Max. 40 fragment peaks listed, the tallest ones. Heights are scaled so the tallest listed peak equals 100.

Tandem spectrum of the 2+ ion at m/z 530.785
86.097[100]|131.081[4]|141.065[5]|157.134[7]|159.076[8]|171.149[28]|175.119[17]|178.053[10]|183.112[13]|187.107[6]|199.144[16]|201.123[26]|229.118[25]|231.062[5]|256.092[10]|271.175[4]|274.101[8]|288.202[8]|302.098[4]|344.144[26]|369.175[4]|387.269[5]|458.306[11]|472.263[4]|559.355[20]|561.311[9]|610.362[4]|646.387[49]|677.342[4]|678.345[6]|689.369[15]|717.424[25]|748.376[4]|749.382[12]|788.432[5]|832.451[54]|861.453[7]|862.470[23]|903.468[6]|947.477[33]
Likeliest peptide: LDDASTAVLR
Reliability: 0.99
Elemental formula: C44H77N13O17; Monoisotopic mass: 1059.5560 Da; Intensity explained: 71%; Bonds covered: 9 of 9; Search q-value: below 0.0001; From protein: Glucose-6-phosphate isomerase (RAM_14265, A0A9R0NVF2); Protein positions: 429-438; Neutral mass: 1059.555 Da
Peak assignments:
- 86.097: Imm-L/I
- 131.081: int(AS-CO)
- 141.065: int(AS-H2O)
- 159.076: int(AS)
- 175.119: y1
- 201.123: a2
- 229.118: b2
- 231.062: int(DD)
- 256.092: int(DAS-H2O)
- 271.175: y2-NH3
- 274.101: int(DAS)
- 288.202: y2
- 302.098: int(DDA)
- 344.144: b3
- 387.269: y3
- 458.306: y4
- 559.355: y5
- 646.387: y6
- 717.424: y7
- 832.451: y8
- 947.477: y9

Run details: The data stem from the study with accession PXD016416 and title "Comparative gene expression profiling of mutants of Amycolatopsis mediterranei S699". The sample originates from Amycolatopsis mediterranei S699. The sample: material: cells. Digested with trypsin. Measurements were performed with Q Exactive as the instrument.